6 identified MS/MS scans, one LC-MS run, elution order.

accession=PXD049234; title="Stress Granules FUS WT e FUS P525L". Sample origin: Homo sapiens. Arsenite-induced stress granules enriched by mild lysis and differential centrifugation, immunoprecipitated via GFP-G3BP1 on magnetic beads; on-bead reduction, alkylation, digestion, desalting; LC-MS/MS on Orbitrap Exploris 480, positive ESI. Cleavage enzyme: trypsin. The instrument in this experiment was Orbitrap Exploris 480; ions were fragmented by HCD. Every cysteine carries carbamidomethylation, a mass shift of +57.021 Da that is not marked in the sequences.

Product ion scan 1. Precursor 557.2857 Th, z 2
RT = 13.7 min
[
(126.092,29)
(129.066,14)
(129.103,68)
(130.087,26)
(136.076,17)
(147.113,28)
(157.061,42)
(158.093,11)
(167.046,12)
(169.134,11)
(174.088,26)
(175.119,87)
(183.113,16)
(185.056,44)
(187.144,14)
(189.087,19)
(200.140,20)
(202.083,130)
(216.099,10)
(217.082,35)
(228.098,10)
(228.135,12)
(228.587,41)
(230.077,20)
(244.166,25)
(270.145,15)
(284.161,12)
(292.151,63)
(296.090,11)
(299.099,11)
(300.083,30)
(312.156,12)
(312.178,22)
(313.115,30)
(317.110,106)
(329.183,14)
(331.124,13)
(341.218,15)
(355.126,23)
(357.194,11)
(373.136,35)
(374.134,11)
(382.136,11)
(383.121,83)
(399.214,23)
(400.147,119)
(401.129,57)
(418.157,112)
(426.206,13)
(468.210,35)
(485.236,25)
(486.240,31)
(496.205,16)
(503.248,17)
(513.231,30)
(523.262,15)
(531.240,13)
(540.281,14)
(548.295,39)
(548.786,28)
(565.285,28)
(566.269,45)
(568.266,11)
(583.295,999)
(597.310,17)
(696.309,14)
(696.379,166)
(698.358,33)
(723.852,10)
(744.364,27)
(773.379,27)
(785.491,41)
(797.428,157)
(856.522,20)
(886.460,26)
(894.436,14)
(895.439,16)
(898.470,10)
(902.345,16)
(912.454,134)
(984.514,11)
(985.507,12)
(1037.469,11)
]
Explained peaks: 175.12 y1, 540.28 y4, 597.31 y5, 698.36 y6, 797.43 y7, 399.21 y7^2, 898.47 y8, 985.51 y9, 216.10 b2, 158.09 y1-NH3, 523.26 y4-NH3
Best hit: QSTVTGHVER
ID confidence: strong, 90%
Other candidates: n/a

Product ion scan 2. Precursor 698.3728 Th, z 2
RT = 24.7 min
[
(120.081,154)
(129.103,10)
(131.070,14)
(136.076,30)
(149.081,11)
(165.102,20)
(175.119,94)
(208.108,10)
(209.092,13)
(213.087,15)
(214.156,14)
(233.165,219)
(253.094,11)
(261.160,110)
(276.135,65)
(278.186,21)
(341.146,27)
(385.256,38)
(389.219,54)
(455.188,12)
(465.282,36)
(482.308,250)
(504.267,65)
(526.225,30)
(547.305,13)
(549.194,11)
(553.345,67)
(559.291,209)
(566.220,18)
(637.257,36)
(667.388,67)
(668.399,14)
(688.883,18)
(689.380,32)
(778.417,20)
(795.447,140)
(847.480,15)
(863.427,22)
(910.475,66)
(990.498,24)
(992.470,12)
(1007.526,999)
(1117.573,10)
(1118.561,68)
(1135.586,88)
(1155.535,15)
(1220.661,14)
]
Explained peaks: 175.12 y1, 385.26 y3, 482.31 y4, 553.35 y5, 667.39 y6, 795.45 y7, 910.48 y8, 1007.53 y9, 504.27 y9^2, 1135.59 y10, 261.16 b2, 389.22 b3, 465.28 y4-NH3, 778.42 y7-NH3, 990.50 y9-NH3, 1117.57 y10-H2O, 1118.56 y10-NH3, 559.29 y10-H2O^2, 233.17 a2, 213.09 int(PD), 276.14 int(FQ), 341.15 int(QPD), 455.19 int(PDQN), 526.23 int(PDQNA), 120.08 immonium F
Best hit: LFQPDQNAPPIR
ID confidence: very strong, 99%
Other candidates: n/a

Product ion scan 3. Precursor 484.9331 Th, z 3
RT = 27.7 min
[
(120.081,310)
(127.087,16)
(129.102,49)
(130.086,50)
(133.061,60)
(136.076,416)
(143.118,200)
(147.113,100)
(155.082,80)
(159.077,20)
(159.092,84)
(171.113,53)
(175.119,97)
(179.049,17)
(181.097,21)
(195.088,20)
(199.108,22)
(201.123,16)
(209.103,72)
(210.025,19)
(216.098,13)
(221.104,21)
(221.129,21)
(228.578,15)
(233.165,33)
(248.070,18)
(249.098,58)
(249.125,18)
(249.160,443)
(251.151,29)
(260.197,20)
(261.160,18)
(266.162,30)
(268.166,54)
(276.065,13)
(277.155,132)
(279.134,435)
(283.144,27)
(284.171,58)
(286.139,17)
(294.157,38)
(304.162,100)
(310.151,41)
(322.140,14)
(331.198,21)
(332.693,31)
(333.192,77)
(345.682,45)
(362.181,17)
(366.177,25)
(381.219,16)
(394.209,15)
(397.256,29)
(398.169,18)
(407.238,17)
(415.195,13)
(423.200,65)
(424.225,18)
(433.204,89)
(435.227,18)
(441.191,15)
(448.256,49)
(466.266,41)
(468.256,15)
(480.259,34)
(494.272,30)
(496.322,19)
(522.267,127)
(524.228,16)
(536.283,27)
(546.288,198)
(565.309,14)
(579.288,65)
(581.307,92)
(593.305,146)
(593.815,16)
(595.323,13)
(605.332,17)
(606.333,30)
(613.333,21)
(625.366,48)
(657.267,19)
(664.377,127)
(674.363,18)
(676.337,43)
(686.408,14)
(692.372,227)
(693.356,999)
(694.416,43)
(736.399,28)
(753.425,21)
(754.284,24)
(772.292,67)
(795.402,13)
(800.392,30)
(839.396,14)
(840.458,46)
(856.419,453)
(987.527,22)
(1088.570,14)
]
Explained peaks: 147.11 y1, 284.17 y2, 397.26 y3, 496.32 y4, 625.37 y5, 753.43 y6, 840.46 y7, 987.53 y8, 494.27 y8^2, 1088.57 y9, 155.08 b2, 268.17 b3, 466.27 b5, 613.33 b6, 129.10 y1-H2O, 130.09 y1-NH3, 266.16 y2-H2O, 736.40 y6-NH3, 448.26 b5-H2O, 595.32 b6-H2O, 127.09 a2, 120.08 immonium F
Best hit: PGLPTFSQEVLHK
ID confidence: very strong, 99%
Other candidates: n/a

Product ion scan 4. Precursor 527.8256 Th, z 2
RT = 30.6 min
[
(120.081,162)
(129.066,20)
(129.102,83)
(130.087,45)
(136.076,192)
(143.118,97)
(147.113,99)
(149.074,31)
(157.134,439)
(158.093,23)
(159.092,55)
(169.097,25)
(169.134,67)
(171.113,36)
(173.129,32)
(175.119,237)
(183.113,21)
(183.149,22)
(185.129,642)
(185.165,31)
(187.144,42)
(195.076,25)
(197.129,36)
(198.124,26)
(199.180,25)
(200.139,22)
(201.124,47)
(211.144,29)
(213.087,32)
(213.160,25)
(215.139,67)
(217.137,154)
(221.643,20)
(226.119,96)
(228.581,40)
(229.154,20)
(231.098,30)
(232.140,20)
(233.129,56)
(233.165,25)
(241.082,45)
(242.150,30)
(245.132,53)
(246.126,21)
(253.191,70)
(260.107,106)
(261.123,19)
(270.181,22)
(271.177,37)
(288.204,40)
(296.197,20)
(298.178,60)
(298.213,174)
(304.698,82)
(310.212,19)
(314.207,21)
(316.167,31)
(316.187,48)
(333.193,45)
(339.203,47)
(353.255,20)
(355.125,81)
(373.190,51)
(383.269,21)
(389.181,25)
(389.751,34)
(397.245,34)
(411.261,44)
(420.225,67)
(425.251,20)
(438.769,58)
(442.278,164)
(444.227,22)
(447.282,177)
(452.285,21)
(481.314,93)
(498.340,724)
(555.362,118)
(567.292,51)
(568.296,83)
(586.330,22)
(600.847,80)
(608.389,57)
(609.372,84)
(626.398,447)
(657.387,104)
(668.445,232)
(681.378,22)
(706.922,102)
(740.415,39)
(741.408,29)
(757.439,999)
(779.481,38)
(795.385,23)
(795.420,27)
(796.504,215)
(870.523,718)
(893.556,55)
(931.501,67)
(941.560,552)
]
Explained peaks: 175.12 y1, 288.20 y2, 498.34 y4, 626.40 y5, 757.44 y6, 870.52 y7, 941.56 y8, 185.13 b2, 298.21 b3, 158.09 y1-NH3, 271.18 y2-NH3, 481.31 y4-NH3, 609.37 y5-NH3, 740.42 y6-NH3, 157.13 a2, 183.15 int(PI-CO), 198.12 int(QP-CO), 211.14 int(PI), 217.14 int(IM-CO), 226.12 int(QP), 245.13 int(IM), 260.11 int(MQ), 316.17 int(AIM), 339.20 int(QPI), 373.19 int(IMQ), 444.23 int(AIMQ), 452.29 int(QPIL)
Best hit: IAIMQPILR
ID confidence: very strong, 99%
Other candidates: n/a

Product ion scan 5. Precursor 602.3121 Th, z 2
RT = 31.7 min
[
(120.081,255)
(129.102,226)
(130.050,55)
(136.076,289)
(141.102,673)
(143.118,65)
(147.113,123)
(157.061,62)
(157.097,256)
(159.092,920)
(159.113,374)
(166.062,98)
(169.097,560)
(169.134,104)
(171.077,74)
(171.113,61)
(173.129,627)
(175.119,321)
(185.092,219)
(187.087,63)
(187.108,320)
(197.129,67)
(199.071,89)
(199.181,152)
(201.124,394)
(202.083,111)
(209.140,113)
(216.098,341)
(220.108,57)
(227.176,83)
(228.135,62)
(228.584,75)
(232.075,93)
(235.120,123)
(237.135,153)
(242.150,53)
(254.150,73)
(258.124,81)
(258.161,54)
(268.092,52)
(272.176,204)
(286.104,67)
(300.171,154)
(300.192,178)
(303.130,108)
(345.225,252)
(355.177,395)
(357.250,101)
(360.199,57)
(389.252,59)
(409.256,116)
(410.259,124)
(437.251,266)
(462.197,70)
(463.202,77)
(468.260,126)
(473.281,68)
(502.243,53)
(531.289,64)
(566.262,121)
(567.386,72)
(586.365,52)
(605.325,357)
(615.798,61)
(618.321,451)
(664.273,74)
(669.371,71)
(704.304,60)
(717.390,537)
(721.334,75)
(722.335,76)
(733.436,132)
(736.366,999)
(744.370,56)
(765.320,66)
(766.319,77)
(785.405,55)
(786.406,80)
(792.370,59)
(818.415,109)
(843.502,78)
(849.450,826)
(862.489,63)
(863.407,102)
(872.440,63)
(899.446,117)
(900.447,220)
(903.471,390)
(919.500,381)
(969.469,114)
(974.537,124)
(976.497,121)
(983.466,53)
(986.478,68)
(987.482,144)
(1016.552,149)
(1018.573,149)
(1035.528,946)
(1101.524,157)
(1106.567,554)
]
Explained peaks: 175.12 y1, 389.25 y3, 605.33 y5, 736.37 y6, 849.45 y7, 1035.53 y8, 1106.57 y9, 169.10 b2, 355.18 b3, 468.26 b4, 141.10 a2, 159.09 immonium W
Best hit: PAWLMSETLR
ID confidence: very strong, 99%
Other candidates: n/a

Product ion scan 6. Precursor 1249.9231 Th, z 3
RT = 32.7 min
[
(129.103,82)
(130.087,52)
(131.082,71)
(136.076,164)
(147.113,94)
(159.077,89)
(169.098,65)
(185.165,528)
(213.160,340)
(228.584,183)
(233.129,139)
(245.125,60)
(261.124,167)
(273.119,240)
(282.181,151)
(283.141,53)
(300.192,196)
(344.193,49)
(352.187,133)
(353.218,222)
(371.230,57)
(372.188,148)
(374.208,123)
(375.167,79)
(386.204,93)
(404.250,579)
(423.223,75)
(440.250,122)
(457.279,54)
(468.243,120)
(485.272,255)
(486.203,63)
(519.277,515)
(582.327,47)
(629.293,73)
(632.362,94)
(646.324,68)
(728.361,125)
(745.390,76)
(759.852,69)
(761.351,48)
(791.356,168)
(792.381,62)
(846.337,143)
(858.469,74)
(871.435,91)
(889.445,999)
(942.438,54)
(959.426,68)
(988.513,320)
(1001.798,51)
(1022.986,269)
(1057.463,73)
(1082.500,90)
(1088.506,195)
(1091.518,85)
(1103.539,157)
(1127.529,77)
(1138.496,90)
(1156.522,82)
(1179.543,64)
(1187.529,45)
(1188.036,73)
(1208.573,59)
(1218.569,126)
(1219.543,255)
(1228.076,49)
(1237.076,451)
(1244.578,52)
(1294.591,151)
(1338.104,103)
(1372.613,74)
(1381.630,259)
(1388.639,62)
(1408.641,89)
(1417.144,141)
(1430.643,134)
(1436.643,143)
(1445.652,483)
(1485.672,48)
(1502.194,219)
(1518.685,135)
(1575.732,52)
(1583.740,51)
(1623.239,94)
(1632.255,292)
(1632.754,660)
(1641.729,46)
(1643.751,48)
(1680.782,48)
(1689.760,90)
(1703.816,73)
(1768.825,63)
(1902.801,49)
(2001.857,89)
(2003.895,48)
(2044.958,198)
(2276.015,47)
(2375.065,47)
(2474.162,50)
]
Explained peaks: 147.11 y1, 404.25 y4, 519.28 y5, 632.36 y6, 889.45 y8, 988.51 y9, 1103.54 y10, 1218.57 y11, 1381.63 y12, 1518.69 y13, 759.85 y13^2, 1091.52 y20^2, 1208.57 y22^2, 1237.08 y23^2, 213.16 b2, 300.19 b3, 371.23 b4, 485.27 b5, 582.33 b6, 745.39 b7, 858.47 b8, 2044.96 b21, 1022.99 b21^2, 129.10 y1-H2O, 130.09 y1-NH3, 871.44 y8-H2O, 1228.08 y23-H2O^2, 1436.64 y28-NH3^2, 1623.24 y31-NH3^2, 282.18 b3-H2O, 353.22 b4-H2O, 468.24 b5-NH3, 728.36 b7-NH3, 185.17 a2, 457.28 a5, 131.08 int(SA-CO), 159.08 int(SA), 233.13 int(PY-CO), 261.12 int(PY), 273.12 int(SAN), 283.14 int(ANP), 374.21 int(PYL), 375.17 int(NPY), 386.20 int(ISAN), 486.20 int(PCIN(+0.98)), 136.08 immonium Y
Best hit: VISANPYLGGTSNGYAHPSGTALHYDDVPCIN(+0.98)GSLK as its M+1 isotope
ID confidence: strong, 90%
Other candidates: n/a